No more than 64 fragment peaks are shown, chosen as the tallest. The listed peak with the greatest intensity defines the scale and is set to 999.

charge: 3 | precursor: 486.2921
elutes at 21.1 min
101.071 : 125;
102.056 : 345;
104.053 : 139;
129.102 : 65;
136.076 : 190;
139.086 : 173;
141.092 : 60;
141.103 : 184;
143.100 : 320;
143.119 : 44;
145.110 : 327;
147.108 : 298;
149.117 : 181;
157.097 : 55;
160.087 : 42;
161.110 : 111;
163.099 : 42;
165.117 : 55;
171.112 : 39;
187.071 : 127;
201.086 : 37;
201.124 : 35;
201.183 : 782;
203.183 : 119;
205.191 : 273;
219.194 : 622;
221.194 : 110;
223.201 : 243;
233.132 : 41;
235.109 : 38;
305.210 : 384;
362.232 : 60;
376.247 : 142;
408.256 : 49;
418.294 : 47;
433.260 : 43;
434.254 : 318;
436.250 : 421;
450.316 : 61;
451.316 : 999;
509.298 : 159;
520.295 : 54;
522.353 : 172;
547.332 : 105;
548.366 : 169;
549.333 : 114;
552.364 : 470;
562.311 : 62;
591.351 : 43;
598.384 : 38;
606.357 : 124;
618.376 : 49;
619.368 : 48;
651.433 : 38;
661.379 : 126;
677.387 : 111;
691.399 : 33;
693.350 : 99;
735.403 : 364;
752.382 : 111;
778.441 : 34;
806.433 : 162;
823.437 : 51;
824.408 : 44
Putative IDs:
  [+304.2054]-MLGEAVTK[+304.2054] (secure)
Error: -2.5 ppm
Matched intensity: 35%
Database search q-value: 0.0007
Species: Acanthochromis polyacanthus
Residues whose order the peaks leave open: none
Annotated peaks: 451.316 -> y(1)+ | 552.364 -> y(2)+ | 651.433 -> y(3)+ | 436.250 -> b(1)+ | 549.333 -> b(2)+ | 606.357 -> b(3)+ | 735.403 -> b(4)+ | 806.433 -> b(5)+ | 408.256 -> a(1)+ | 778.441 -> a(5)+ | 102.056 -> imm(E) | 104.053 -> imm(M) | 305.210 -> cleaved tag

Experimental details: Taxon: Acanthochromis polyacanthus. Recorded for this sample: material: whole brain; time: juvenile, 5 weeks old; extract: protein, tryptic peptides, SCX fractionated; mixed channels: control and elevated CO2 (short-term, long-term, inter-generational) for sensitive and tolerant parental phenotypes. Proteins were cut into peptides with trypsin. Data were collected on Q Exactive HF.